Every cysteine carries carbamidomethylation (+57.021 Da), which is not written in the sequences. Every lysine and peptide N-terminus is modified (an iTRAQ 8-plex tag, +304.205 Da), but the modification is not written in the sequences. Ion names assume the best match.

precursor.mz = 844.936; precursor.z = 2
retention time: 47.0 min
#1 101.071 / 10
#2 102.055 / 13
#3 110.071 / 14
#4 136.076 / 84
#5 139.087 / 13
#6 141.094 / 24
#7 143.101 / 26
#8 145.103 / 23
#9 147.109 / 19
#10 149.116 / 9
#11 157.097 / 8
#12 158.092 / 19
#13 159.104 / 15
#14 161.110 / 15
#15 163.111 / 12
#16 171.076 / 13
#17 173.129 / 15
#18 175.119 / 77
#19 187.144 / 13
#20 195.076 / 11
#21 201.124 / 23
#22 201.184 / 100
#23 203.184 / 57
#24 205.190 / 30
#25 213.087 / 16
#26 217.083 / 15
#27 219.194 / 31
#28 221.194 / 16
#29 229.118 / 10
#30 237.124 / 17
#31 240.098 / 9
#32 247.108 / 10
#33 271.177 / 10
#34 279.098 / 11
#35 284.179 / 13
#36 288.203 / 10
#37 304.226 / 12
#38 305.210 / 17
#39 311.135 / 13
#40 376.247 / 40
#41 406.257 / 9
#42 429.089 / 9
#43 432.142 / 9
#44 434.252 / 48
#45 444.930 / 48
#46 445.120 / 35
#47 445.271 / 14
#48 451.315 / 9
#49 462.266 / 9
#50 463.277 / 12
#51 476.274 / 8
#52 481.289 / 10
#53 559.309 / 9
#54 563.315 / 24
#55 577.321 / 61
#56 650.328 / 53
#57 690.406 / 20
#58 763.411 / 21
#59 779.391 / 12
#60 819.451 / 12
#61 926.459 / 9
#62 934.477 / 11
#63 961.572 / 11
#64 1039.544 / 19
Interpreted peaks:
175.119 y1 +R
288.203 y2 +I
462.266 y4 +SS
563.315 y5 +T
779.391 y7 +SE
926.459 y8 +F
1039.544 y9 +L
434.252 b1 +E
650.328 b3 +TD
763.411 b4 +L
158.092 y1-NH3
271.177 y2-NH3
406.257 a1
102.055 Imm-E
305.210 tag ion
Match: ETDLFSETSSIR [near certain]
Modifications: only the fixed ones; Elemental formula: C65[13C]7H117N18[15N]O27; Calculated monoisotopic mass: 1687.8571 Da; Share of listed intensity explained: 25%; Bonds covered: 8 of 11; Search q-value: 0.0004; Residues the ladder does not order: T2-D3, S6-E7

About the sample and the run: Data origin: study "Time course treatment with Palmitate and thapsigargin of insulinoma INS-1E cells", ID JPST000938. Material from Rattus rattus was analysed. Conditions of this sample: material: INS-1E insulinoma cells; strain: INS-1E. Enzyme: trypsin. Fragmentation: HCD; instrument: LTQ Orbitrap Velos.